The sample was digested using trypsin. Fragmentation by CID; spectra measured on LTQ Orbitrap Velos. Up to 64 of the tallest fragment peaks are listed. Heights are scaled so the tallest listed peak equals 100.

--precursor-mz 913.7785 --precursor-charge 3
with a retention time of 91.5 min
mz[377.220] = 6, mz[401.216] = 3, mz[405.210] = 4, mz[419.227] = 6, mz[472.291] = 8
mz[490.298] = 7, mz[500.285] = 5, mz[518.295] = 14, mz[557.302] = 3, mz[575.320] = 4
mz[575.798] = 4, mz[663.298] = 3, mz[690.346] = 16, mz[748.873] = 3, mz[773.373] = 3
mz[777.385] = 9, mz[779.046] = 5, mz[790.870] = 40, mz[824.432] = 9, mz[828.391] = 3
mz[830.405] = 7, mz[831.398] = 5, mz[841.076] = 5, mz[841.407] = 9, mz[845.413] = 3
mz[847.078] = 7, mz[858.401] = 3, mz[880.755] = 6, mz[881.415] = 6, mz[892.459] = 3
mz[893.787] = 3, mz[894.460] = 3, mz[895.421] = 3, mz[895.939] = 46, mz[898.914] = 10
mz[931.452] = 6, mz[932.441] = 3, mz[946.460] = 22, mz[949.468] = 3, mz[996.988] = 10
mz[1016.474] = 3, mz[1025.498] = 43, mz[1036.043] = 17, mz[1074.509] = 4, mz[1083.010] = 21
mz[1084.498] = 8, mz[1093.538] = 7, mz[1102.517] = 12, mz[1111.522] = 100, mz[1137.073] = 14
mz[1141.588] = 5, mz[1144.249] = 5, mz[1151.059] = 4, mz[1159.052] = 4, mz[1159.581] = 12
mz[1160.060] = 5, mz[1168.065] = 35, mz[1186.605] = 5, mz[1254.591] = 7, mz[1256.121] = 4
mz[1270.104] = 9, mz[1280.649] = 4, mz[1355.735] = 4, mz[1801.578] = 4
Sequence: VTGFLGN(+0.98)GTTPIPMSN(+0.98)REVSELFDR
Match probability: 0.90
Mods: deamidation on N7 and deamidation on N16
Calculated mass: 2738.3221 Da
Cleavages seen: 11 of 24
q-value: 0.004
Explained peaks:
y(9)^2: 575.80
y(13)^2: 790.87
y(15)^2: 895.94
y(16)^2: 946.46
y(17)^2: 996.99
y(18)^2: 1025.50
y(19)^2: 1083.01
y(20)^2: 1111.52
y(21)^2: 1168.07
y(23)^2: 1270.10
y(23)^3: 847.08
y(24)^3: 880.76
b(4): 405.21
b(5): 518.30
b(6): 575.32
b(7): 690.35
b(10): 949.47
b(12): 1159.58
y(19)-17^2: 1074.51
y(20)-18^2: 1102.52
y(21)-18^2: 1159.05
b(5)-18: 500.29
b(6)-18: 557.30
b(9)-18: 830.41
b(9)-17: 831.40
b(10)-18: 931.45
b(10)-17: 932.44
b(12)-18: 1141.59
a(4): 377.22
a(5): 490.30
internal TGFL: 419.23